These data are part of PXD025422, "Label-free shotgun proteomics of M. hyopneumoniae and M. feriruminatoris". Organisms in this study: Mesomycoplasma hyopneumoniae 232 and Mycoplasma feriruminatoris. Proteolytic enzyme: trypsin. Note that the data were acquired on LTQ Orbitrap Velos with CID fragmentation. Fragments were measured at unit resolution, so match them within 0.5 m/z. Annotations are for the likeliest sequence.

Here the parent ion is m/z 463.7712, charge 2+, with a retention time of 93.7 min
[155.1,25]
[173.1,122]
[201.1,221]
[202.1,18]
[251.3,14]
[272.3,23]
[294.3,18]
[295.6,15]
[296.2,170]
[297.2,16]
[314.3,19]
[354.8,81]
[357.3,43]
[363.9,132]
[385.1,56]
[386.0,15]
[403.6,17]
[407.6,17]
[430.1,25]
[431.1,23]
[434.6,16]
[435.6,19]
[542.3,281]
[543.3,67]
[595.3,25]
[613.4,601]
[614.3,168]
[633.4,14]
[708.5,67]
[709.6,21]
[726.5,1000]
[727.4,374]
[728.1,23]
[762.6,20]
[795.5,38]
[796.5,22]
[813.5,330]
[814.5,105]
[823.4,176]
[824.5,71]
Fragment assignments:
y6 726.5
y5 613.4
y6 M+1 727.4
y7 813.5
y4 542.3
b2 201.1
b3-H2O 296.2
y5 M+1 614.3
y6++ 363.9
a2 173.1
y7 M+1 814.5
y6-H2O++ 354.8
y4 M+1 543.3
y6-H2O 708.5
b4 385.1
a4 357.3
y7-H2O 795.5
y5-H2O 595.3
y6-H2O M+1 709.6
b4 M+1 386.0
Interpretation: LSLATFFK
Est. probability: 99%
Modifications: none
Elemental formula: C46H71N9O11
Calculated mass: 925.5273 Da
Mass error: +0.6 ppm
Cleavages seen: 4 of 7
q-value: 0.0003
Protein: Uncharacterized protein mhp246 (mhp246, P0C0K2)
Protein positions: 238-245
Taxon: Mesomycoplasma hyopneumoniae
Order not shown by the fragments: T5-K8